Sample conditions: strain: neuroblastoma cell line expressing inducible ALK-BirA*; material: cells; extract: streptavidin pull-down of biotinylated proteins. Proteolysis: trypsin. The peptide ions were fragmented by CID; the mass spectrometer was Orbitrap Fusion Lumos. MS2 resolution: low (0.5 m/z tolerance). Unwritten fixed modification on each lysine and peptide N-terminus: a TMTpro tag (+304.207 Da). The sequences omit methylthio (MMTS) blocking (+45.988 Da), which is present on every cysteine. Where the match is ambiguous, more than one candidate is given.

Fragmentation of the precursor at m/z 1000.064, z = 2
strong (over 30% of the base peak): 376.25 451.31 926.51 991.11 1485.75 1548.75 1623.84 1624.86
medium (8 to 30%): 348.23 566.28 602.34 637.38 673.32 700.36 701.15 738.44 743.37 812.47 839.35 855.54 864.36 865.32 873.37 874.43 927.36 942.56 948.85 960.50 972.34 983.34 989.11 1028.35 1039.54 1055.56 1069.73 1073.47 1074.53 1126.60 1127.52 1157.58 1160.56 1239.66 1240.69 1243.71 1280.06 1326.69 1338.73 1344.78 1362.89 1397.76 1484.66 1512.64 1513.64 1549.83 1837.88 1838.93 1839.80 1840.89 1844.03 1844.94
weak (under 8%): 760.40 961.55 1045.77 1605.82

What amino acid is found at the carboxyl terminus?
K = lysine.

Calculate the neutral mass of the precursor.
1998.113 Da [(m/z − 1.00728) × 2].

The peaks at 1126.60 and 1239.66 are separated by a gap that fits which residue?
Spacing 113.06 -> leucine or isoleucine (L/I), residue mass 113.08.

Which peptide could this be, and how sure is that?
  APEASLSLSTTADK, confident, 99%

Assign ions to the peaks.
y1 451.31, y2 566.28, y3 637.38, y4 738.44, y5 839.35, y6 926.51, y7 1039.54, y8 1126.60, y9 1239.66, y10 1326.69, y11 1397.76, y13 1623.84, y13++ 812.47, b1 376.25, b3 602.34, b4 673.32, b5 760.40, b6 873.37, b7 960.50, b8 1073.47, b9 1160.56, b13 1548.75, y13-H2O 1605.82, b5-NH3 743.37, b6-H2O 855.54, b7-H2O 942.56, b8-H2O 1055.56, b10-H2O 1243.71, b11-H2O 1344.78, a1 348.23, a8 1045.77, prec-H2O++ 991.11, b6 iso1 874.43, y6 iso1 927.36, b7 iso1 961.55, b8 iso1 1074.53, y8 iso1 1127.52, y9 iso1 1240.69, b13 iso1 1549.83, y13 iso1 1624.86

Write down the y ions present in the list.
y1, y2, y3, y4, y5, y6, y7, y8, y9, y10, y11 and y13.

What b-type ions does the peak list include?
b1, b3, b4, b5, b6, b7, b8, b9 and b13.

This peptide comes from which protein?
NHS-like protein 2 (NHSL2, Q5HYW2), residues 206 to 219.